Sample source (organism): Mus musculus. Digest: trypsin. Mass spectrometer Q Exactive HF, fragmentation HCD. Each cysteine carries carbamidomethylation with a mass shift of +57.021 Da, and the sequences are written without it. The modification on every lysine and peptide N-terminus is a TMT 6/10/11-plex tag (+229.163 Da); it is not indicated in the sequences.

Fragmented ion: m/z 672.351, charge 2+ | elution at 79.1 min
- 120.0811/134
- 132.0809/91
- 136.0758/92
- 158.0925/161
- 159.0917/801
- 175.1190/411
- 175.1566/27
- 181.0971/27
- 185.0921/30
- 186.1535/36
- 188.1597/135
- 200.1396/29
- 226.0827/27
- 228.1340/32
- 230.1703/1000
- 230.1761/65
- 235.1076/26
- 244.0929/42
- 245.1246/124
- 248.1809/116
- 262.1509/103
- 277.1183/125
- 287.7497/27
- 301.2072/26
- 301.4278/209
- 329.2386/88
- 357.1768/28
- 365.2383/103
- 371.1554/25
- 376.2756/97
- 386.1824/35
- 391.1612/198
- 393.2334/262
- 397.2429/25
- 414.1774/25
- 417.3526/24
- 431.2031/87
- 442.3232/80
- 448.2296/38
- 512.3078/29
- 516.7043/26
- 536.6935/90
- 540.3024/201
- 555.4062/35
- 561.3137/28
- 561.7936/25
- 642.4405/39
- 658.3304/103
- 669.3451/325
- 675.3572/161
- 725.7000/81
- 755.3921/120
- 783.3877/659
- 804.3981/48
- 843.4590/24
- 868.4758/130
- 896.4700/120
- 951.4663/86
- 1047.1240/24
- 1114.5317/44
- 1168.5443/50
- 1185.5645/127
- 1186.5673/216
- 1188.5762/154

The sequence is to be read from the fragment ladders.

Charge 2+ and m/z 672.351 put the neutral mass of the precursor at 1342.687 Da.

From the C-terminus, the y series, with water plus one proton (19.018) as its origin:
y1 175.1190: +156.1012 = R
y2 262.1509: +87.0319 = S
y3 448.2296: +186.0787 = W
y4 561.3137: +113.0841 = L/I
y5 675.3572: +114.0435 = N
y6 804.3981: +129.0409 = E
y7 951.4663: +147.0682 = F
Between the last y ion and the whole peptide (MH+): 392.23 = Y with the terminal +229.16

b-ion ladder, read starting at the N-terminus, from a single proton (1.007):
b1 393.2334: +392.2261 = Y with the terminal +229.16
b2 540.3024: +147.0690 = F
b3 669.3451: +129.0427 = E
b4 783.3877: +114.0426 = N
b5 896.4700: +113.0823 = L/I
From the last b ion to the whole peptide (MH+ - H2O): 429.21 = an unresolved gap

The peptide YFENLWSR is the match, with a theoretical mass of 1342.687 Da. The ladders do not distinguish L from I.

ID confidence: confident, 99%
Marked peaks: y(1) at 175.1190, y(2) at 262.1509, y(3) at 448.2296, y(4) at 561.3137, y(5) at 675.3572, y(6) at 804.3981, y(7) at 951.4663, b(1) at 393.2334, b(2) at 540.3024, b(3) at 669.3451, b(4) at 783.3877, b(5) at 896.4700, y(1)-17 at 158.0925, y(2)-17 at 245.1246, y(3)-17 at 431.2031, y(5)-17 at 658.3304, a(1) at 365.2383, a(2) at 512.3078, a(4) at 755.3921, a(5) at 868.4758, int(NL-28) at 200.1396, int(EN-18) at 226.0827, int(NL) at 228.1340, int(EN) at 244.0929, int(FE) at 277.1183, int(ENL) at 357.1768, int(FEN) at 391.1612, Imm-F at 120.0811, Imm-Y at 136.0758, Imm-W at 159.0917, whole tag at 230.1703